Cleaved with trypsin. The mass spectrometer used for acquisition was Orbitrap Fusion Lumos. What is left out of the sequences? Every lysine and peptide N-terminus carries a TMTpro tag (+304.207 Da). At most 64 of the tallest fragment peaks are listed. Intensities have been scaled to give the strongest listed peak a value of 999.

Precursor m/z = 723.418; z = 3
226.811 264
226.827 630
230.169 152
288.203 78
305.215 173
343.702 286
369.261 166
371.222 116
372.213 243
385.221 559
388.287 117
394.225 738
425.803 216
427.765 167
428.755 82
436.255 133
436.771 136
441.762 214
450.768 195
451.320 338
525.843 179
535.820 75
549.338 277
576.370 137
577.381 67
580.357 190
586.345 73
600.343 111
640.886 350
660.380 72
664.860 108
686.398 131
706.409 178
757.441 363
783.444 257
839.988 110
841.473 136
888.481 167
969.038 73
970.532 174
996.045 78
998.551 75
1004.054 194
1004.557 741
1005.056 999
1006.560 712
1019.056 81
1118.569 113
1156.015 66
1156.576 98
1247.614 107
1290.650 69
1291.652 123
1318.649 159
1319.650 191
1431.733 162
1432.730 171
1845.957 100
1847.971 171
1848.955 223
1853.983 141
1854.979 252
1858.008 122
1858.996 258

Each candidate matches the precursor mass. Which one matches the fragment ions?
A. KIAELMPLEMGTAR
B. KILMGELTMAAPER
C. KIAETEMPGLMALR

C fits best.

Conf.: 99%
Marked peaks: y2+ (288.20), y6+ (660.38), y7+ (757.44), y8+ (888.48), y10+ (1118.57), y11+ (1247.61), y12+ (1318.65), y13+ (1431.73), b1++ (369.26), b2++ (425.80), b4++ (525.84), b5++ (576.37), b6++ (640.89), b7++ (706.41), b9++ (783.44), b10++ (839.99), intact tag (305.22), y12+ iso1 (1319.65), y13+ iso1 (1432.73)